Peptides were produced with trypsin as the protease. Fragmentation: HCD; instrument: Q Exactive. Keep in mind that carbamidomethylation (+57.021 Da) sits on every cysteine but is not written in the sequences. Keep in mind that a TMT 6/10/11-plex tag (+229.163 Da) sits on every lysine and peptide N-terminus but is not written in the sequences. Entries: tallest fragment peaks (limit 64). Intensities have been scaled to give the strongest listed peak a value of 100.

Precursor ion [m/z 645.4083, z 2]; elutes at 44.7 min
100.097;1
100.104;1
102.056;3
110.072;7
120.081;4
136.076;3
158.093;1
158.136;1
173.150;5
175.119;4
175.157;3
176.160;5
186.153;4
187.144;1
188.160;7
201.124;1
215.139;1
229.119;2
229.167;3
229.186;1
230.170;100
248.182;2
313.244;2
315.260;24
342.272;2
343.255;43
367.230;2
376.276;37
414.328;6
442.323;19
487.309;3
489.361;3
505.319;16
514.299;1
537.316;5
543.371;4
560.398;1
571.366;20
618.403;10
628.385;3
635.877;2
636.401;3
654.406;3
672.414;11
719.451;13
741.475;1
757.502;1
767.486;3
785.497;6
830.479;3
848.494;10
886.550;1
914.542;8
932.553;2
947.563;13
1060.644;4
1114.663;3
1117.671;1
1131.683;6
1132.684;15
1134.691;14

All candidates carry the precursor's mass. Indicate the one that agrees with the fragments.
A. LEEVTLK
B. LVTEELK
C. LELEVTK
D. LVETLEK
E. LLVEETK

D (LVETLEK). The counts of b and y ions that match are 5 for A, 10 for B, 4 for C, 12 for D and 4 for E.

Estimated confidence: 0.99
Identified fragments:
- y1, 376.276
- y2, 505.319
- y3, 618.403
- y4, 719.451
- y5, 848.494
- y6, 947.563
- b1, 343.255
- b2, 442.323
- b3, 571.366
- b4, 672.414
- b5, 785.497
- b6, 914.542
- y2-H2O, 487.309
- y5-H2O, 830.479
- b4-H2O, 654.406
- b5-H2O, 767.486
- a1, 315.260
- a2, 414.328
- a3, 543.371
- a5, 757.502
- a6, 886.550
- prec-H2O^2, 636.401
- TL-CO internal, 187.144
- VE-CO internal, 201.124
- TL internal, 215.139
- VE internal, 229.119
- imm(E), 102.056
- whole tag, 230.170